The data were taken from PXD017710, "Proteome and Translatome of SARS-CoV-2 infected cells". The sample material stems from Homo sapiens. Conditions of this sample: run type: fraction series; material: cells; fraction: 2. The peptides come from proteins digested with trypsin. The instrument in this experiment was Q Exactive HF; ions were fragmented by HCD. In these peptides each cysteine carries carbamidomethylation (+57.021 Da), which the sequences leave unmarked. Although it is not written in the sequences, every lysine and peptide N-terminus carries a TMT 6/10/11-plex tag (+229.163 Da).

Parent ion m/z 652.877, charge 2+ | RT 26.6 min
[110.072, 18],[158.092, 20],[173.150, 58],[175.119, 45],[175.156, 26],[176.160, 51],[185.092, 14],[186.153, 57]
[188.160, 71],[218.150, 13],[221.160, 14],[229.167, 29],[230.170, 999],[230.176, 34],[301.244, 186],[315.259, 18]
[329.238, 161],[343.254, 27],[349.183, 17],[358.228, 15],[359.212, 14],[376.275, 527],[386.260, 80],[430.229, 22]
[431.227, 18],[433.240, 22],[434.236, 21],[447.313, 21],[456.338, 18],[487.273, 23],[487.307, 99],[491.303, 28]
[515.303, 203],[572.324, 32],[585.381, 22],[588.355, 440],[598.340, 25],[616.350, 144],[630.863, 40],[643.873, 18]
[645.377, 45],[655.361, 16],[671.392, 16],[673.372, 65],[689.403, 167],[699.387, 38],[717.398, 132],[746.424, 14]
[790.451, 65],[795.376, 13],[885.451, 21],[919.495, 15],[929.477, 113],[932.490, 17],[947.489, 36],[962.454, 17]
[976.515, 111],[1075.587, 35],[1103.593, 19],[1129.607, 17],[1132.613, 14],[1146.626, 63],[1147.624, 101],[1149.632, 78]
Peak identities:
376.275,y1
491.303,y2
588.355,y3
689.403,y4
790.451,y5
919.495,y6
976.515,y7
329.238,b1
386.260,b2
515.303,b3
616.350,b4
717.398,b5
929.477,b7
671.392,y4-H2O
598.340,b4-H2O
699.387,b5-H2O
301.244,a1
487.307,a3
643.873,p-H2O^2
230.170,whole tag
Candidate sequences:
#1 VGETTPDK, confident
Mods: only the fixed ones; Formula: C51[13C]8H99N11[15N]2O19; Calculated monoisotopic mass: 1303.7389 Da; Share of listed intensity explained: 72%; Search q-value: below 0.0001; Source protein: NADH dehydrogenase [ubiquinone] flavoprotein 2, mitochondrial (NDUFV2, P19404); Protein positions: 160-167; Taxon: Homo sapiens; Measured neutral mass: 1303.739 Da